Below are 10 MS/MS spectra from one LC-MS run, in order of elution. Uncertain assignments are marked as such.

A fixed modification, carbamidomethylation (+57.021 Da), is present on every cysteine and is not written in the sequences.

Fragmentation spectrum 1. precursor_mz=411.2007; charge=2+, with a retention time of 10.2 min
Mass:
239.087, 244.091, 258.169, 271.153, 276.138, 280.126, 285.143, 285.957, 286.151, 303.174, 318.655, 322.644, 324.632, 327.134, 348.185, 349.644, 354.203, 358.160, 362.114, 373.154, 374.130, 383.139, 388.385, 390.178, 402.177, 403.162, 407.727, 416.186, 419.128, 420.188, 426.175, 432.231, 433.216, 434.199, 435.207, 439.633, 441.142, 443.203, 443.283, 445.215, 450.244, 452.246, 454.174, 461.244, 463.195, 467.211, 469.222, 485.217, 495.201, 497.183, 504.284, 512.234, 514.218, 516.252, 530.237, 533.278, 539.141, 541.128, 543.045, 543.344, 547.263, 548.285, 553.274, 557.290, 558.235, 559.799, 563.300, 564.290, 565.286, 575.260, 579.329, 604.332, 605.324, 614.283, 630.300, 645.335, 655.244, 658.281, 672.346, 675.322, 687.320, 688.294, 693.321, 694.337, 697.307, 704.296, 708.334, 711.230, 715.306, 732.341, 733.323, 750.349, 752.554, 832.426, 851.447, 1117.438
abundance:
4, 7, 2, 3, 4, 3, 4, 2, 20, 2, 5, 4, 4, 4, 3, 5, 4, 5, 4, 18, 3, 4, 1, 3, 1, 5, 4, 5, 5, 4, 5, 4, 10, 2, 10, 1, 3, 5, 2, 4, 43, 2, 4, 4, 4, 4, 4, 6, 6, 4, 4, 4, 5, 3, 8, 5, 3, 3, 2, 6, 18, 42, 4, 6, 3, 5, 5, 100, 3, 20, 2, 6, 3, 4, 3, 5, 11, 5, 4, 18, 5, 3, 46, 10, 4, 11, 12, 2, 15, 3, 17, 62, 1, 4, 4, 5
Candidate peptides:
* AGENFQR, 95%
Fragment assignments: 303.174 -> y2; 450.244 -> y3; 564.290 -> y4; 693.321 -> y5; 750.349 -> y6; 286.151 -> y2-NH3; 432.231 -> y3-H2O; 433.216 -> y3-NH3; 547.263 -> y4-NH3; 675.322 -> y5-H2O; 732.341 -> y6-H2O; 733.323 -> y6-NH3; 244.091 -> int(EN); 390.178 -> int(NFQ)

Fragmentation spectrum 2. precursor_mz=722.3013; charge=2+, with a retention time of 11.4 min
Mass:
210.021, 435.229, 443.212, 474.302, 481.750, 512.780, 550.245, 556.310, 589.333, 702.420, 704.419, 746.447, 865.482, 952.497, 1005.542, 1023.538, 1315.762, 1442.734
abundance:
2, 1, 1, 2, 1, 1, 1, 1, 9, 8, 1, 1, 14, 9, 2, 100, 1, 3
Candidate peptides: unidentified

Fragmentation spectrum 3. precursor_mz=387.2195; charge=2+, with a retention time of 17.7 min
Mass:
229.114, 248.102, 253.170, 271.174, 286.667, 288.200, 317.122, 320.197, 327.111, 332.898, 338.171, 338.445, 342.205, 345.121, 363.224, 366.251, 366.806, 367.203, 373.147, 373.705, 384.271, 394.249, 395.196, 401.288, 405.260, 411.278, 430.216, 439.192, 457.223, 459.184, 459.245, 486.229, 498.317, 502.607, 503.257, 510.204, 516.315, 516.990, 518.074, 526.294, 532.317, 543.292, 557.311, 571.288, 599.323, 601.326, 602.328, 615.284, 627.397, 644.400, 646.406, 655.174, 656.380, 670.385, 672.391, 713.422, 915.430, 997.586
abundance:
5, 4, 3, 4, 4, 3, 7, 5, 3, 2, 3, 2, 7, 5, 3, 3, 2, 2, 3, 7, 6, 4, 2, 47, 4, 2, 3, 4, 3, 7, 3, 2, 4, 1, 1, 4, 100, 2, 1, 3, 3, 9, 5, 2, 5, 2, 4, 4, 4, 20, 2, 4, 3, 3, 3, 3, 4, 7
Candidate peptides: unassigned

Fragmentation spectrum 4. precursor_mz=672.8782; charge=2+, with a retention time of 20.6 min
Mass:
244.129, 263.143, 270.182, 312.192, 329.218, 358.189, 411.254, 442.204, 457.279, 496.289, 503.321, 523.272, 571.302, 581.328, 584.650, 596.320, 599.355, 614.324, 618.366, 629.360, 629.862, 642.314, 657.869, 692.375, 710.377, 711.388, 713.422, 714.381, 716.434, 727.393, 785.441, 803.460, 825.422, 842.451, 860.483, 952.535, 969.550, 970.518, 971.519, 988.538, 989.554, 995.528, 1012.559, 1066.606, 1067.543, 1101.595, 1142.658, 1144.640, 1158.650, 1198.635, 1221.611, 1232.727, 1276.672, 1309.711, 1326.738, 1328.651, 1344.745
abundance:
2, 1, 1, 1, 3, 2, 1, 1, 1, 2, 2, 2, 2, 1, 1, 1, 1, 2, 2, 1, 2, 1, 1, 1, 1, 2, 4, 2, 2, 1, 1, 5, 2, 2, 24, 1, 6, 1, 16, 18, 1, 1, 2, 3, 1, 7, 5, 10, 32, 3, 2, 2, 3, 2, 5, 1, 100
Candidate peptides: no reliable match

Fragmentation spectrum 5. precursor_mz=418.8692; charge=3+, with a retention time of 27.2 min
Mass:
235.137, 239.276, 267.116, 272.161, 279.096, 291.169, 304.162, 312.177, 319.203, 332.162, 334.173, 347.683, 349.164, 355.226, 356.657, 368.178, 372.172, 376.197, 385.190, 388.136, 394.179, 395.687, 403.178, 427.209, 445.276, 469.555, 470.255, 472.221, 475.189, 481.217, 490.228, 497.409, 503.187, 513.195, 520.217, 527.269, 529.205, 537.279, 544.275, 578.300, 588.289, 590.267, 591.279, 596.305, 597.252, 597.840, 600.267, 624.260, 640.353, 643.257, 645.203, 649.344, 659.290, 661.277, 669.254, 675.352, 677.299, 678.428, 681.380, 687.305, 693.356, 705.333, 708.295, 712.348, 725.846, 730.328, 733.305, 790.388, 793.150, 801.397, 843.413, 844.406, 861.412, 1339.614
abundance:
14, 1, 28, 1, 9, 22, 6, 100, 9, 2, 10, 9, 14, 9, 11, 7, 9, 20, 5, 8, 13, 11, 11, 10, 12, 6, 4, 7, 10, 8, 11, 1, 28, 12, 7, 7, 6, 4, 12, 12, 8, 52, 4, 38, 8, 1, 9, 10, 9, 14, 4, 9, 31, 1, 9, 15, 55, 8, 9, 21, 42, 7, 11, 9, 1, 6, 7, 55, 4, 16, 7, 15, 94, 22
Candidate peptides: no peptide assigned

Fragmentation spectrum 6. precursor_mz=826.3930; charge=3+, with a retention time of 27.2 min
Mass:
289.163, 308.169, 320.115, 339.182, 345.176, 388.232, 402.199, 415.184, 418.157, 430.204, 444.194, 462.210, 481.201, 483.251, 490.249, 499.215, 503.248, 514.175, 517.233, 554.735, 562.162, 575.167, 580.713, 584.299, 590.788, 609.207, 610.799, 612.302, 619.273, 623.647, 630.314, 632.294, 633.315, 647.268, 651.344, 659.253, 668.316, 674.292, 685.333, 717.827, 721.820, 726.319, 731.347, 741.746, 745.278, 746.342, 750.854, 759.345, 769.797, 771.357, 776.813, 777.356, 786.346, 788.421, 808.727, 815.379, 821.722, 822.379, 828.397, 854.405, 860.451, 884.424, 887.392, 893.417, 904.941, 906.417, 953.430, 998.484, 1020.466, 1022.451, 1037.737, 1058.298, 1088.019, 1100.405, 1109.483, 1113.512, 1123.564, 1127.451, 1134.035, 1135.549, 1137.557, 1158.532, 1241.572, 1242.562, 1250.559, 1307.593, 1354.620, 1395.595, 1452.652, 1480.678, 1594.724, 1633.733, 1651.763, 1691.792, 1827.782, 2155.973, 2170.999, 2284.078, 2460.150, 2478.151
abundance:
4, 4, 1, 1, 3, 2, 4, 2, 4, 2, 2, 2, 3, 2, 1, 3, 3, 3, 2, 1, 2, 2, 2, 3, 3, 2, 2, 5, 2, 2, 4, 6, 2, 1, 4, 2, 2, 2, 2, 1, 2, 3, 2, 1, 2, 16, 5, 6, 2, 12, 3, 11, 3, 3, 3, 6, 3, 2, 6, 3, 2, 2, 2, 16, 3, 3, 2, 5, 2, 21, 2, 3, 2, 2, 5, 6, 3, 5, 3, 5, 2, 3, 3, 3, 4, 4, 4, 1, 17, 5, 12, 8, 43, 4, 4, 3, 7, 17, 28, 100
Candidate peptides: unknown
Part of the spectrum fits: VTGSGDIEFNEDVNR/2 at m/z 826.38, with 289.163 -> y2; 345.176 -> b4; 388.232 -> y3; 402.199 -> b5; 630.314 -> b7; 746.342 -> y6; 893.417 -> y7; 906.417 -> b9; 1020.466 -> b10; 1022.451 -> y8; 1250.559 -> y10; 1307.593 -> y11

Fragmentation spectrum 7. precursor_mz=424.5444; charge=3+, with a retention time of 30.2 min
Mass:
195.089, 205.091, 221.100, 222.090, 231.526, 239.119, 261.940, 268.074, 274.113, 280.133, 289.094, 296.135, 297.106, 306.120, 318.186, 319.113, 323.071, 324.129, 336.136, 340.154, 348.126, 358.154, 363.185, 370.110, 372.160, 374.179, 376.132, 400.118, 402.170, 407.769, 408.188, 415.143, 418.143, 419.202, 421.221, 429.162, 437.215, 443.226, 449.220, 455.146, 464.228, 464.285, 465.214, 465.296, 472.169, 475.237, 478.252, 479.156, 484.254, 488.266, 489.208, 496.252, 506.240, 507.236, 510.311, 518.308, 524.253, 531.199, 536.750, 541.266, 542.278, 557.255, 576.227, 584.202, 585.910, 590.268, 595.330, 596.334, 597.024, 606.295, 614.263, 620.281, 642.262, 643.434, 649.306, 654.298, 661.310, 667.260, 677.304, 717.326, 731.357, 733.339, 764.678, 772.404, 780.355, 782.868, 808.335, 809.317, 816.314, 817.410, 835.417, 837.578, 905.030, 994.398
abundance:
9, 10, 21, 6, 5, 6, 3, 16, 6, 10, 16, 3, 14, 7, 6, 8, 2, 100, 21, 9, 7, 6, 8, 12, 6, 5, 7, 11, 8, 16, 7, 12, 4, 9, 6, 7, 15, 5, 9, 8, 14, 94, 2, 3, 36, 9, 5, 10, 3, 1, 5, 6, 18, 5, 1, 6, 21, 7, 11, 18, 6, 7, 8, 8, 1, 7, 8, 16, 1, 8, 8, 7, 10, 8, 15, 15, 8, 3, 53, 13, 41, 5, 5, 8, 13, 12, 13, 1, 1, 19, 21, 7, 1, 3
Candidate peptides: no reliable match

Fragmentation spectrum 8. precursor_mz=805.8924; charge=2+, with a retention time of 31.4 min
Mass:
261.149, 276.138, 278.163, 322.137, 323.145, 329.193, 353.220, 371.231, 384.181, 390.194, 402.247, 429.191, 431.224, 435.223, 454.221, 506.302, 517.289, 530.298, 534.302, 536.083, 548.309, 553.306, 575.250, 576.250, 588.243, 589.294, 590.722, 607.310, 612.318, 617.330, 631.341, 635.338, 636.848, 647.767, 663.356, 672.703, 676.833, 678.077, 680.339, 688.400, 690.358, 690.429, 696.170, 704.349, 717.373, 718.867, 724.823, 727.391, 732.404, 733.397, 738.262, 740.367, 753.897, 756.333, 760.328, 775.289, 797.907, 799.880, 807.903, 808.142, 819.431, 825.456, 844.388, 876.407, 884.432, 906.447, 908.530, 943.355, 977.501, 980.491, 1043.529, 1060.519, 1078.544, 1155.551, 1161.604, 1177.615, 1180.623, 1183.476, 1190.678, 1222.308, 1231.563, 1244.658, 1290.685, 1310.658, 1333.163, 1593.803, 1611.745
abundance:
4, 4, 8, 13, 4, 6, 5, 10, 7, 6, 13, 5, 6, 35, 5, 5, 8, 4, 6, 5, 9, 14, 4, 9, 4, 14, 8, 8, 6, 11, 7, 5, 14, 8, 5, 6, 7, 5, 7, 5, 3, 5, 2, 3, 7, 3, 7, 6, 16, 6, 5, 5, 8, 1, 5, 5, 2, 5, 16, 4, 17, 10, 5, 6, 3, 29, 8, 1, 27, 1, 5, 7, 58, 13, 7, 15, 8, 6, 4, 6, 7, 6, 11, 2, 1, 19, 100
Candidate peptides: no reliable match
Part of the spectrum fits: SAYLVTASSTADLANK/2 at m/z 806.42, with 322.137 -> b3; 435.223 -> b4; 631.341 -> y6; 635.338 -> b6; 906.447 -> y9; 1078.544 -> y11; 1290.685 -> y13

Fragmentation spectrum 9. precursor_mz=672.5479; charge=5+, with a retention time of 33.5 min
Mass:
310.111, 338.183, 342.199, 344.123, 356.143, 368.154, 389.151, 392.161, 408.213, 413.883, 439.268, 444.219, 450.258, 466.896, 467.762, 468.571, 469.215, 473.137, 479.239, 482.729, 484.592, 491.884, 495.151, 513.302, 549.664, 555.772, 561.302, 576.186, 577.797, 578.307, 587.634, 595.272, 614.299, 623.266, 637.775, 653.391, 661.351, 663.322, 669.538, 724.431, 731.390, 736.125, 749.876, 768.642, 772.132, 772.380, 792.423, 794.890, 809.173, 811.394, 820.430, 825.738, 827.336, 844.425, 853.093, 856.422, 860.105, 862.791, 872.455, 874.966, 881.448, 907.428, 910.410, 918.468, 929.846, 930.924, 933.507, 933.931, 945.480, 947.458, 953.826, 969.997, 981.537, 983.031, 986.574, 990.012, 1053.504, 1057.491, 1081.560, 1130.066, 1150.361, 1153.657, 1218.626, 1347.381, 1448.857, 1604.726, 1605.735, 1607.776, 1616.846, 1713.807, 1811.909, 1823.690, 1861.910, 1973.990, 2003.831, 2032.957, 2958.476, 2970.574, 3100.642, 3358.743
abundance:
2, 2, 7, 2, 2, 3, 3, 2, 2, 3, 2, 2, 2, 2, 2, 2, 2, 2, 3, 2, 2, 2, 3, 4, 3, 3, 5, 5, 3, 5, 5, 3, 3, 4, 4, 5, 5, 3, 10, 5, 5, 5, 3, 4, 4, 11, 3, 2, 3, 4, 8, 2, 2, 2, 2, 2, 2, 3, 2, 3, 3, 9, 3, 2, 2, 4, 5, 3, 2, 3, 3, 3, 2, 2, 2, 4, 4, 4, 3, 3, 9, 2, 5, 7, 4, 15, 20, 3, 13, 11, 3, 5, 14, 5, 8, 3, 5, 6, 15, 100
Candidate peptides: unassigned

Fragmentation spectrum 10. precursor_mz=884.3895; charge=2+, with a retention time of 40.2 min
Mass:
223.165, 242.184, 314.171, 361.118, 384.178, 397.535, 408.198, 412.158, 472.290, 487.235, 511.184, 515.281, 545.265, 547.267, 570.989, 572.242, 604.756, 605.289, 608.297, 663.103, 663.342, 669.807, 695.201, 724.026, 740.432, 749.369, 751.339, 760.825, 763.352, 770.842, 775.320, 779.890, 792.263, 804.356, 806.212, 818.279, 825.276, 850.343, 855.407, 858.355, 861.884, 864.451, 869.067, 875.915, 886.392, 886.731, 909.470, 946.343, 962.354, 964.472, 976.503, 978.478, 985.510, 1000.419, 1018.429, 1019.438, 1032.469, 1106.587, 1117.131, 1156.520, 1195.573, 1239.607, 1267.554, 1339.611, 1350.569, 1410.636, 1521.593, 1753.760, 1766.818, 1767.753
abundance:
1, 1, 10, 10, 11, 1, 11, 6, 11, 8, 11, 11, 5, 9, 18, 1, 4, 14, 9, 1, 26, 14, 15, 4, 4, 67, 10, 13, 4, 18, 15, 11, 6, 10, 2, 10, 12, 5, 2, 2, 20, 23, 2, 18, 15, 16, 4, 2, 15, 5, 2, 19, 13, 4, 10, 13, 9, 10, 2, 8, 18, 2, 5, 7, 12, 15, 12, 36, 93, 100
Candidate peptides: unidentified

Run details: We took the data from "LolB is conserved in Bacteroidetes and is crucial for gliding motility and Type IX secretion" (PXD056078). The biological material was derived from Flavobacterium johnsoniae. Outer membrane fractions of Flavobacterium johnsoniae wild type and lolA1 or lolB1 deletion strains grown in rich CYE medium were compared by label-free proteomics. The aim was to see which outer membrane proteins and lipoproteins, especially gliding and Type IX secretion components, depend on LolA1 and LolB1. The protein sample was treated with trypsin for digestion. The data come from timsTOF Pro.